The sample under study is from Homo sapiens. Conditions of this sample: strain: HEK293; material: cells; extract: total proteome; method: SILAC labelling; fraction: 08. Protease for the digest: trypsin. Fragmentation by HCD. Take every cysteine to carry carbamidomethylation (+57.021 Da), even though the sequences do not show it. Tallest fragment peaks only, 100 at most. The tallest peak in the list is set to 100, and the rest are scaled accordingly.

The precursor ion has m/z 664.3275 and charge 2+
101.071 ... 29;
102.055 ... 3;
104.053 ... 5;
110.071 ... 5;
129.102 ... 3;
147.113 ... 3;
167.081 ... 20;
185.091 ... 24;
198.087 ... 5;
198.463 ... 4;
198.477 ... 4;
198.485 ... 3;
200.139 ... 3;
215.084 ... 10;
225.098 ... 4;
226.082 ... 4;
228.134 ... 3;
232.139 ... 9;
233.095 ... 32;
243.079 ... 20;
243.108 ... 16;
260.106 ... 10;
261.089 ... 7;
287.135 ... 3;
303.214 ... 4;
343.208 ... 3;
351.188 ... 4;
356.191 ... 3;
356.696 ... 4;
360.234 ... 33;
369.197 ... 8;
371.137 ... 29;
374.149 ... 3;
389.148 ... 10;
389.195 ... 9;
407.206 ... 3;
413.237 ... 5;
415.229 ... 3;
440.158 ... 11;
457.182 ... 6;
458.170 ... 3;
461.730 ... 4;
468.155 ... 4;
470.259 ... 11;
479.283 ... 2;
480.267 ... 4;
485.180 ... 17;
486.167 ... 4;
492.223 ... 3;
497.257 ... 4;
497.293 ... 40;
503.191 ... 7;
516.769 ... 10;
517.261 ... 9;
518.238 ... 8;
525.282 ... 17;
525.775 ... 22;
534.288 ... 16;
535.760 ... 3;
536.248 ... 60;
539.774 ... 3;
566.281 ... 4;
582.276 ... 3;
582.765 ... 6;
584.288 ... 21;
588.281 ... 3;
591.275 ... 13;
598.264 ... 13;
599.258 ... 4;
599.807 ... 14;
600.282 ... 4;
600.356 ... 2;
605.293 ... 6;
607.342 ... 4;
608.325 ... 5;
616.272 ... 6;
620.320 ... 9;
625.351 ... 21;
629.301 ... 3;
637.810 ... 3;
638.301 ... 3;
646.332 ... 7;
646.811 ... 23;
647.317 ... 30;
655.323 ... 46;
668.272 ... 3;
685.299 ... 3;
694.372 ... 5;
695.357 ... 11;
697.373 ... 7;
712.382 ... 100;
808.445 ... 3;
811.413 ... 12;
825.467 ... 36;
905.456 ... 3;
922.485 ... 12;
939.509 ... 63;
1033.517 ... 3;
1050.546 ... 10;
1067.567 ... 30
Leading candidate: EMQNLSQHGRK [secure]
Mods: none
Formula: C53H90N20O18S
Precursor mass error: -4.4 ppm
Bond coverage: 10 of 10
Organism: Homo sapiens
Observed mass: 1326.640 Da
Annotation:
147.113 y1+
303.214 y2+
360.234 y3+
497.293 y4+
625.351 y5+
712.382 y6+
356.696 y6++
825.467 y7+
413.237 y7++
939.509 y8+
470.259 y8++
1067.567 y9+
534.288 y9++
599.807 y10++
261.089 b2+
389.148 b3+
503.191 b4+
616.272 b5+
591.275 b10++
129.102 y1-H2O+
343.208 y3-NH3+
479.283 y4-H2O+
480.267 y4-NH3+
608.325 y5-NH3+
694.372 y6-H2O+
695.357 y6-NH3+
808.445 y7-NH3+
922.485 y8-NH3+
1050.546 y9-NH3+
525.282 y9-H2O++
525.775 y9-NH3++
243.079 b2-H2O+
371.137 b3-H2O+
485.180 b4-H2O+
486.167 b4-NH3+
598.264 b5-H2O+
685.299 b6-H2O+
582.276 b10-H2O++
582.765 b10-NH3++
102.055 a1+
233.095 a2+
588.281 a5+
655.323 prec-H2O++
200.139 internal NL-CO
228.134 internal NL
243.108 internal QN
260.106 internal MQ
351.188 internal HGR
356.191 internal QNL
374.149 internal MQN
101.071 Q immonium
104.053 M immonium
110.071 H immonium